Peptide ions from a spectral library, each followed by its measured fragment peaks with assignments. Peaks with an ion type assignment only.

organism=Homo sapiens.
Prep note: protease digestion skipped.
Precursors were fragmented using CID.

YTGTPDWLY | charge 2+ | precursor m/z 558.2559
182.081,24 y1
295.165,9 y2
405.177,15 b4-H2O
423.187,54 b4
635.269,7 b6
693.324,68 y5
803.340,7 b7-H2O
821.346,19 b7
916.417,23 b8-H2O
934.431,100 b8
Confidence in the match: firm, 99%

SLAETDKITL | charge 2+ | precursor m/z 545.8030
173.128,11 a2
201.123,6 b2
215.139,6 y2-H2O
233.149,38 y2
272.160,5 b3
373.186,3 b7(2+)
401.202,9 b4
436.739,8 y8-H2O(2+)
445.744,5 y8(2+)
471.253,21 b9-H2O(2+)
480.258,45 b9(2+)
502.250,3 b5
589.355,8 y5
617.279,4 b6
690.403,17 y6
745.372,10 b7
801.437,3 y7-H2O
819.447,12 y7
840.445,3 b8-H2O
858.456,100 b8
872.471,9 y8-H2O
890.482,35 y8
941.495,6 b9-H2O
959.505,57 b9
Confidence in the match: firm, 99%

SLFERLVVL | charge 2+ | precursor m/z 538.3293
173.129,3 a2
201.123,2 b2
231.170,30 y2
330.239,1 y3
348.192,1 b3
414.242,4 b7-H2O(2+)
423.248,11 b7(2+)
438.271,7 y7(2+)
463.776,10 b8-H2O(2+)
472.782,71 b8(2+)
599.423,2 y5
633.335,2 b5
728.468,4 y6
746.421,7 b6
827.478,5 b7-H2O
845.488,100 b7
875.535,15 y7
944.557,27 b8
Confidence in the match: firm, 99%

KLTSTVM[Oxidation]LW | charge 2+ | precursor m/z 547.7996
205.097,24 y1
242.185,3 b2
261.126,1 int(M[Oxidation]L)
318.180,24 y2
343.233,8 b3
389.211,2 b7(2+)
430.264,3 b4
445.754,4 b8(2+)
465.215,20 y3
515.798,5 precursor-CH4SO(2+)
531.313,5 b5
564.283,6 y4
630.381,24 b6
665.331,3 y5
752.362,12 y6
777.416,40 b7
853.411,8 y7
890.500,100 b8
948.489,1 y8-H2O
Confidence in the match: firm, 99%